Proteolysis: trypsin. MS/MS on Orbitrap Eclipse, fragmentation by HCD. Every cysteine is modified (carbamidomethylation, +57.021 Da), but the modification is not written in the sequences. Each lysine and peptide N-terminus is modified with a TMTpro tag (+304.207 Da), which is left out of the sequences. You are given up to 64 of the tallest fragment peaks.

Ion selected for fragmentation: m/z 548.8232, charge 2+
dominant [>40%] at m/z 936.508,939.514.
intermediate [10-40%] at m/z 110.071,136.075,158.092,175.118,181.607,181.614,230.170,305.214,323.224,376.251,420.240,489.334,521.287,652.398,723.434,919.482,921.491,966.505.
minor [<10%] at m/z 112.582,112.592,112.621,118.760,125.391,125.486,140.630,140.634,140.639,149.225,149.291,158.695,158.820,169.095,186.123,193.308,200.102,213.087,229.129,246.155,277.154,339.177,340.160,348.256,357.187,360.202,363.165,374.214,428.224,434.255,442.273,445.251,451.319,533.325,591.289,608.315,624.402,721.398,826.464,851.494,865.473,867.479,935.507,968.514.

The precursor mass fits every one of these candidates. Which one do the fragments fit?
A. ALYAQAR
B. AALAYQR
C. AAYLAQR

A fits best.

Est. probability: 99%
Ions assigned: immonium Y = 136.08, y1-NH3 = 158.09, y1 = 175.12, y2-NH3 = 229.13, y2 = 246.16, whole tag = 305.21, a1 = 348.26, y3-NH3 = 357.19, int. YAQ = 363.17, y3 = 374.21, b1 = 376.25, y4-NH3 = 428.22, y4 = 445.25, b2 = 489.33, y5-NH3 = 591.29, y5 = 608.32, a3 = 624.40, b3 = 652.40, y6 = 721.40, b4 = 723.43, b5 = 851.49